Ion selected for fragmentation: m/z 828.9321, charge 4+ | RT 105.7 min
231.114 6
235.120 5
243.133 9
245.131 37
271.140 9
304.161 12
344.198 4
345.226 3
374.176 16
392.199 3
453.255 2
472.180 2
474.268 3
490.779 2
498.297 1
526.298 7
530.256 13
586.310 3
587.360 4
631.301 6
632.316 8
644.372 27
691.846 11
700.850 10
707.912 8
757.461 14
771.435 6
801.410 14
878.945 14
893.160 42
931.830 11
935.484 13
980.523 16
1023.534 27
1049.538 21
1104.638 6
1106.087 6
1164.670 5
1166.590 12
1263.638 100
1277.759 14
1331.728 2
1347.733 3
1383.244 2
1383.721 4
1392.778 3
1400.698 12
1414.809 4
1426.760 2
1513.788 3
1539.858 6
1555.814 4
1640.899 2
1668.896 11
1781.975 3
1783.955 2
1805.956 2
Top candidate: MLEFDPAQRITLAEALLHPFFAGLTPEER - very likely
Calculated mass: 3311.7013 Da
Precursor error: -0.6 ppm
Bond coverage: 11 of 28
Protein match: Dual specificity protein kinase CLK3 (Clk3, O35492)
Residues: 452-480
Peak labels: int(HP) (235.120) | int(LE) (243.133) | b2+ (245.131) | y2+ (304.161) | b3+ (374.176) | y7-H2O++ (392.199) | int(PAQR) (453.255) | y4+ (530.256) | y5+ (631.301) | y11++ (632.316) | y12-H2O++ (691.846) | y12++ (700.850) | y7+ (801.410) | y24+++ (893.160) | y26+++ (980.523) | y27+++ (1023.534) | y10+ (1166.590) | y11+ (1263.638) | b25-H2O++ (1383.244) | b25-NH3++ (1383.721) | y12+ (1400.698) | y13+ (1513.788)

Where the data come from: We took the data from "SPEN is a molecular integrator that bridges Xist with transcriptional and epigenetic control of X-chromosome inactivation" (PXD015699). The sample was prepared from Mus musculus. Proteolysis was carried out with trypsin. Instrument: Q Exactive HF-X; fragmentation: HCD.